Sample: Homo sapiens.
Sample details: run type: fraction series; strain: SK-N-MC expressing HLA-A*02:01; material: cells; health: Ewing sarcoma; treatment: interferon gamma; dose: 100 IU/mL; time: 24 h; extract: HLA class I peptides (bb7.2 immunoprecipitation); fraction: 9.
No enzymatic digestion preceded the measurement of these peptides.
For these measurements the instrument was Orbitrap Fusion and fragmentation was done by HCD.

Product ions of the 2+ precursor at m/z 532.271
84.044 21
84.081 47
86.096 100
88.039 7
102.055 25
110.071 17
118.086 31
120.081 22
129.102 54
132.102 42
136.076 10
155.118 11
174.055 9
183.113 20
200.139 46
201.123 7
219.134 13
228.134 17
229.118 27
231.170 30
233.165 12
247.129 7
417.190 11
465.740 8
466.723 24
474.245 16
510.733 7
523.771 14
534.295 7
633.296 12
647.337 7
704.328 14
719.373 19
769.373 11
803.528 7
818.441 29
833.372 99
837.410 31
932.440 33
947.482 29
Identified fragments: 132.102 y1 +L; 231.170 y2 +V; 633.296 b5; 704.328 b6 +A; 833.372 b7 +E; 417.190 b7 2+; 932.440 b8 +V; 466.723 b8 2+; 769.373 b7-CH4SO; 84.044 E-H2O immonium; 84.081 K-NH3 immonium; 86.096 L/I immonium; 88.039 D immonium; 102.055 E immonium
Assignment: KM[Oxidation]IDEAEVL
Reliability: 0.99
Mods: oxidation on M2; Calculated mass: 1062.5267 Da; Share of listed intensity explained: 50%; Bonds covered: 4 of 8; Protein: Beta-citrylglutamate synthase B (RIMKLB, Q9ULI2); Measured neutral mass: 1062.527 Da
Further peaks fit a co-eluting peptide: KIYEGQVEV [z=2] - 118.086 y1; 247.129 y2; 534.295 b4; 719.373 b6; 818.441 b7; 947.482 b8